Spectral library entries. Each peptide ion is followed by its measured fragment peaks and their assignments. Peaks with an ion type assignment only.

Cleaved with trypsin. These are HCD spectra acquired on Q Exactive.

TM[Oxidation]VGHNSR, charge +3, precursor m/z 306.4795
72.081 461 immonium V
74.060 929 a1
104.053 186 immonium M
110.071 845 immonium H
112.086 91 immonium R-NH3
158.091 162 y1-NH3
175.118 1000 y1
257.129 429 y4(2+)
285.144 361 precursor-CH4SO(3+)
285.639 505 y5(2+)
335.174 288 y6(2+)
376.193 443 y3
408.687 224 y7(2+)
513.248 91 y4
570.271 403 y5
Estimated confidence: 99%